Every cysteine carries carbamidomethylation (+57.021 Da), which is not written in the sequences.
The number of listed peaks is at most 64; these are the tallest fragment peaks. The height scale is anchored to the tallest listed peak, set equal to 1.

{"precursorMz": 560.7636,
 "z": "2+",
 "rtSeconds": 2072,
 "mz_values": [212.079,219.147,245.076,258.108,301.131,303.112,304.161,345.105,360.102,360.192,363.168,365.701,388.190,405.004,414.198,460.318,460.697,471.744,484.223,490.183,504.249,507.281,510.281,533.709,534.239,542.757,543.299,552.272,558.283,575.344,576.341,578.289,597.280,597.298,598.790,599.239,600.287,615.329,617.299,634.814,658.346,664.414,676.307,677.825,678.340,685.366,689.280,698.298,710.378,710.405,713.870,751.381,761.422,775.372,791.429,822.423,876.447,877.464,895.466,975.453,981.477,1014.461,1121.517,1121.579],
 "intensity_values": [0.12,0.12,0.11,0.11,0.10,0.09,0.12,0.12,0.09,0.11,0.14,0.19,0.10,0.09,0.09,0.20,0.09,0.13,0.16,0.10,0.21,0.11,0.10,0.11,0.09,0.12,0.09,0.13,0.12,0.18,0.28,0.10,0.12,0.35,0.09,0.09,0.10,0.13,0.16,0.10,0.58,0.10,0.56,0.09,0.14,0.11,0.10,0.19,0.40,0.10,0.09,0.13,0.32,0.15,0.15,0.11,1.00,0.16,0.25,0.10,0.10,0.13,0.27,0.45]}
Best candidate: DEDWDTVIK
Confidence: 98%
Mods: none
Chemical formula: C49H73N11O19
Theoretical neutral mass: 1119.5084 Da
Mass error: +3.8 ppm
Share of listed intensity explained: 17%
Order not shown by the fragments: D1-E2, T6-K9
Peak labels: b2 = 245.076, b3 = 360.102, y4 = 460.318, y5 = 575.344, y6 = 761.422, y7 = 876.447

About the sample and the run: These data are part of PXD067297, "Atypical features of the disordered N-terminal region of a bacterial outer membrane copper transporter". Species of origin: Caulobacter vibrioides NA1000. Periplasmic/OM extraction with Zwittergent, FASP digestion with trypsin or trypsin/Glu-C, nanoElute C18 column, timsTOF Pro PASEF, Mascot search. Sample conditions: strain: NA1000; medium: PYE. Protease used: trypsin. Measurements were performed with timsTOF Pro as the instrument.